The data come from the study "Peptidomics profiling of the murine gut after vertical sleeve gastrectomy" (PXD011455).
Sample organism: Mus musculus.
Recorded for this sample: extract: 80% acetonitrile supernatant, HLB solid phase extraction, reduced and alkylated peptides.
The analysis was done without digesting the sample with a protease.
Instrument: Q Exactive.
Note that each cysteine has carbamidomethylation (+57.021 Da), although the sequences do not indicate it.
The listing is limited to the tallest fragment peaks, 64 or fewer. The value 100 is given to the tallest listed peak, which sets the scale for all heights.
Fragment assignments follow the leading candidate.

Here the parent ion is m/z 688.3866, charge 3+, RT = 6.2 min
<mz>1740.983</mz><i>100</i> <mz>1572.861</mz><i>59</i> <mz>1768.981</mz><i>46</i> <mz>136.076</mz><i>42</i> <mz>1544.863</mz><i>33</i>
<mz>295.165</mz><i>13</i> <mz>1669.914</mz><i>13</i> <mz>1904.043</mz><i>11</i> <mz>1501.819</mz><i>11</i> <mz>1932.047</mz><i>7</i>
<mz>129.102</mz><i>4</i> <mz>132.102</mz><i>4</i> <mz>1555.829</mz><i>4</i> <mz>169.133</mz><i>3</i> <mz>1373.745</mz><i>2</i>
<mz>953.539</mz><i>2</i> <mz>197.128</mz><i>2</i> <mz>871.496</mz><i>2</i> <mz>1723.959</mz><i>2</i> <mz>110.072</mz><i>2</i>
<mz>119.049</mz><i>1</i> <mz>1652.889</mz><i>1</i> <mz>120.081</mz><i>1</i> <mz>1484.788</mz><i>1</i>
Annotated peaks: 132.10 is y1, 136.08 is Imm-Y, 169.13 is int. PV-CO, 197.13 is int. PV, 295.17 is y2, 1484.79 is b14-NH3, 1501.82 is b14, 1544.86 is a15, 1555.83 is b15-NH3, 1572.86 is b15, 1652.89 is b16-NH3, 1669.91 is b16, 1740.98 is a17, 1768.98 is b17, 1904.04 is a18, 1932.05 is b18
Proposed sequence: LLRKGNYSERVGAGAPVYL
Estimated confidence: high
Could also be: none found
Mods: none | Formula: C93H151N27O26 | Theoretical neutral mass: 2062.1324 Da | Precursor error: +2.7 ppm | Share of listed intensity explained: 96% | Bonds covered: 5 of 18 | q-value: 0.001 | Measured neutral mass: 2062.138 Da | Order not shown by the fragments: L1-G14